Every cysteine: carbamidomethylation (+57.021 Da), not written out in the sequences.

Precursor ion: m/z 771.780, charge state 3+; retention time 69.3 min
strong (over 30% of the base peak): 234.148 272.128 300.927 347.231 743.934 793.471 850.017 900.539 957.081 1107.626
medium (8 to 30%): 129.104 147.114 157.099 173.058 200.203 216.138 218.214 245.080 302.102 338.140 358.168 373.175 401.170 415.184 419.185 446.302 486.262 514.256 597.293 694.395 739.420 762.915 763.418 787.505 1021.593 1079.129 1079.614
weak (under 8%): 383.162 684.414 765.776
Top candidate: VGDELTLVVTRVEDDLIVLSK
Probability correct: 99%
Elemental formula: C102H177N25O35
Monoisotopic mass: 2312.2839 Da
Share of listed intensity explained: 81%
Bonds covered: 14 of 20
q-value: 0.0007
Protein: 30S ribosomal protein S1 (rpfA, A0A1D2LUN4)
Order not fixed by the main ion series: T10-D14, D15-I17
Fragment matches:
| m/z | ion |
|---|---|
| 129.104 | a2 |
| 147.114 | y1 |
| 157.099 | b2 |
| 173.058 | GD internal |
| 216.138 | y2-H2O |
| 234.148 | y2 |
| 245.080 | DE internal |
| 272.128 | b3 |
| 302.102 | GDE internal |
| 347.231 | y3 |
| 373.175 | a4 |
| 383.162 | b4-H2O |
| 401.170 | b4 |
| 415.184 | GDEL internal |
| 446.302 | y4 |
| 486.262 | a5 |
| 514.256 | b5 |
| 597.293 | b6-H2O |
| 694.395 | y12 2+ |
| 743.934 | y13 2+ |
| 765.776 | p-H2O 3+ |
| 787.505 | y7 |
| 793.471 | y14 2+ |
| 850.017 | y15 2+ |
| 900.539 | y16 2+ |
| 957.081 | y17 2+ |
| 1021.593 | y18 2+ |
| 1079.129 | y19 2+ |
| 1107.626 | y20 2+ |

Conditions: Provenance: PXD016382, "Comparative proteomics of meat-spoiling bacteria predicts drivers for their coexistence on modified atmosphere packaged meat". Sample details: material: bacterial cells; medium: meat simulation medium; time: exponential growth phase. Proteolysis was carried out with trypsin. Setup: Q Exactive HF-X, HCD.